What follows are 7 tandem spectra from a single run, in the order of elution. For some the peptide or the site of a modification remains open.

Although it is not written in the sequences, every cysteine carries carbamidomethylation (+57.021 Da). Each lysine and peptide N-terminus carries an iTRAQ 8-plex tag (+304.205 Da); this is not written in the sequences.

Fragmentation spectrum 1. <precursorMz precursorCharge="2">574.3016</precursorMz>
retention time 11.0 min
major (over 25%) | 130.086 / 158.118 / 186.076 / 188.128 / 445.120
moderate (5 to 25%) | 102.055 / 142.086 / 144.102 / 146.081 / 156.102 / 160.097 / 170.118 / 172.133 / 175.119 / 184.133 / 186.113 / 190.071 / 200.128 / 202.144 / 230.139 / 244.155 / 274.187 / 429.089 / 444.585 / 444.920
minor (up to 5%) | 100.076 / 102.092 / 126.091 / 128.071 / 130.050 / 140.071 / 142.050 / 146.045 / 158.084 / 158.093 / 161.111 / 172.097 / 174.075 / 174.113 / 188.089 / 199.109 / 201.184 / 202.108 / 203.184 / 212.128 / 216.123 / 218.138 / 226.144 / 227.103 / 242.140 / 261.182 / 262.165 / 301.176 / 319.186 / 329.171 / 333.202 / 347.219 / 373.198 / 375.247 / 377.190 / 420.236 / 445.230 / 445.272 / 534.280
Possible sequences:
* DNNPEVR (0.60)
Precursor neutral mass: 1146.589 Da
Marked peaks: 102.06 [immonium E]; 158.09 [y1-NH3]; 175.12 [y1]; 242.14 [y4-NH3 2+]; 274.19 [y2]; 420.24 [b1]; 534.28 [b2]

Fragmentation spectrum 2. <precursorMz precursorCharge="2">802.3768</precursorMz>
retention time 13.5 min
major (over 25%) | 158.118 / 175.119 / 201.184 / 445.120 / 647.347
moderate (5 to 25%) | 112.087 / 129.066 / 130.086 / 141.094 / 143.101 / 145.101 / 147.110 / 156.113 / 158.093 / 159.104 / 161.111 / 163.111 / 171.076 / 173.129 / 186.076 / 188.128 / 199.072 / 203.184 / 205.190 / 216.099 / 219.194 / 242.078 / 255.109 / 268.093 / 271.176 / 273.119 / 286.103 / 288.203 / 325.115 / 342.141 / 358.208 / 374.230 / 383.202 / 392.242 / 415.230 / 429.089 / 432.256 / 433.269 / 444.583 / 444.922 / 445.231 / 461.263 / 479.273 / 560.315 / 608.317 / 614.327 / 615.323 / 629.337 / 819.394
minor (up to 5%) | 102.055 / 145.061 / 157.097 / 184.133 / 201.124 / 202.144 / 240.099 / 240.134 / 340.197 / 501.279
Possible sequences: unknown
Precursor neutral mass: 1602.739 Da

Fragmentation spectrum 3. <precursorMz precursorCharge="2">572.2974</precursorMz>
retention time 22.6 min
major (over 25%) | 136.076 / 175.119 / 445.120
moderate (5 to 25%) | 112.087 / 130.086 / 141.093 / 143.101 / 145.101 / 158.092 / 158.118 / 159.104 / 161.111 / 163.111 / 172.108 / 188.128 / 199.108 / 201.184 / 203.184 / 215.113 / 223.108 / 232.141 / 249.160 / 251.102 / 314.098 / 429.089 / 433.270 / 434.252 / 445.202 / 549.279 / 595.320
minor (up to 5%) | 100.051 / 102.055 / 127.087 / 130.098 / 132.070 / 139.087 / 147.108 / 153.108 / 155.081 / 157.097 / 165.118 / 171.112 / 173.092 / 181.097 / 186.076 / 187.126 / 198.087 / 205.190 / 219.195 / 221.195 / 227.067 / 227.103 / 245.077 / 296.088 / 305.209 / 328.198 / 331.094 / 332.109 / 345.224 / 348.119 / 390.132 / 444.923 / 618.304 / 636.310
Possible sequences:
* EDSYLGR (0.90)
Modified residues: only the fixed ones
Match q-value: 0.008
Precursor neutral mass: 1142.580 Da
Marked peaks: 102.06 [immonium E]; 112.09 [immonium R-NH3]; 136.08 [immonium Y]; 158.09 [y1-NH3]; 175.12 [y1]; 215.11 [y2-NH3]; 232.14 [y2]; 305.21 [whole tag]; 328.20 [y3-NH3]; 345.22 [y3]; 434.25 [b1]; 549.28 [b2]; 595.32 [y5]; 618.30 [b3-H2O]; 636.31 [b3]

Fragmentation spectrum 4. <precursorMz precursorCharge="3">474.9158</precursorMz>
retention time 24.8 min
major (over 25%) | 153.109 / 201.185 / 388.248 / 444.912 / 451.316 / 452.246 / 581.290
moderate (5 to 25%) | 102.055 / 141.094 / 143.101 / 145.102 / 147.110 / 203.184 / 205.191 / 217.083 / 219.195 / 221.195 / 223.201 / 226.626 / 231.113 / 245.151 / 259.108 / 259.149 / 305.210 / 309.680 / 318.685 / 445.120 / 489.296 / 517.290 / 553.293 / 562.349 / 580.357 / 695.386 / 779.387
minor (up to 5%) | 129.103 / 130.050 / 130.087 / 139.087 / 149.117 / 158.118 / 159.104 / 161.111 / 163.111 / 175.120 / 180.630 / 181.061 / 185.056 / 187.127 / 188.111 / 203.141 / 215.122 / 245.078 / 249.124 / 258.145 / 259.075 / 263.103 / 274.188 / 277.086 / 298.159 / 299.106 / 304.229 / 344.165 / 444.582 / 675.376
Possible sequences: no peptide assigned
Precursor neutral mass: 1421.726 Da

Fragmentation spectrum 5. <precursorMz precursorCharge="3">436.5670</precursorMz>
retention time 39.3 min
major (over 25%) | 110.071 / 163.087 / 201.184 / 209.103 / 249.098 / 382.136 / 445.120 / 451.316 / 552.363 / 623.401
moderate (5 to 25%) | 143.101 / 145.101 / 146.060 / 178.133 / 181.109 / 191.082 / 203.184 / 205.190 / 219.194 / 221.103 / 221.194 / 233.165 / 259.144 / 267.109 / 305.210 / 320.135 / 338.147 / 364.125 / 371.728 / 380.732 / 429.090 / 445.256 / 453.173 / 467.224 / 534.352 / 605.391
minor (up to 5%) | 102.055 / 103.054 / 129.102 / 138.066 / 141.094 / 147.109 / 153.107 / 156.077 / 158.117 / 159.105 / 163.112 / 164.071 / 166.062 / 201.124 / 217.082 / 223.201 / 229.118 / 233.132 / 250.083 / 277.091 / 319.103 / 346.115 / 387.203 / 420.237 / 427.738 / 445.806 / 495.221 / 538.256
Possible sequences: unknown
Precursor neutral mass: 1306.679 Da

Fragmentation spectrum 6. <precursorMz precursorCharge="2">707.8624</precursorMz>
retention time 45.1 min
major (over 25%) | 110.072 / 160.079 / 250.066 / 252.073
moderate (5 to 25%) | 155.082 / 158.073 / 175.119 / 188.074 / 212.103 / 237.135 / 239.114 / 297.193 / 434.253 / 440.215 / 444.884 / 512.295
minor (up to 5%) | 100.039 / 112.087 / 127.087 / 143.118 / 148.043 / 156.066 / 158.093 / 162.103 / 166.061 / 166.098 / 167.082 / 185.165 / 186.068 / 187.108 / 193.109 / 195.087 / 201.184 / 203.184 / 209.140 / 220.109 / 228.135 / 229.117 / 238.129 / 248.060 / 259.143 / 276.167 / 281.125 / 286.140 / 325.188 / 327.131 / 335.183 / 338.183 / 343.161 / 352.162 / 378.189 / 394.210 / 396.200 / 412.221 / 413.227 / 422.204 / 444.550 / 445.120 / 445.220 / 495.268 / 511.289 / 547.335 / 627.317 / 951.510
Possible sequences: none found
Precursor neutral mass: 1413.710 Da

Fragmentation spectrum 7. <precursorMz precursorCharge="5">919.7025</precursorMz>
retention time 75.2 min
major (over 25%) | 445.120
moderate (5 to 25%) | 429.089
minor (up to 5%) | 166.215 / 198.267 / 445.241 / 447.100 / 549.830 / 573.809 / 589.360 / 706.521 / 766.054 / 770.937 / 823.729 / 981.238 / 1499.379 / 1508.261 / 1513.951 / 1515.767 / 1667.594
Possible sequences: no reliable match
Precursor neutral mass: 4593.476 Da

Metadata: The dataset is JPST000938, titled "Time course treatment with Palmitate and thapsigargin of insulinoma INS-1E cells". Derived from Rattus rattus. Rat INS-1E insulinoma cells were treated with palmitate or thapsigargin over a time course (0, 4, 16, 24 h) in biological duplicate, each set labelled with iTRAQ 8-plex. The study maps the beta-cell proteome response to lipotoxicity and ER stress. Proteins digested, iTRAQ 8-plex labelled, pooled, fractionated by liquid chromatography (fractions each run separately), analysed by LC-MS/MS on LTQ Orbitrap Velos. Experimental condition: material: INS-1E insulinoma cells; strain: INS-1E. The digest was prepared with trypsin. These are HCD spectra acquired on LTQ Orbitrap Velos.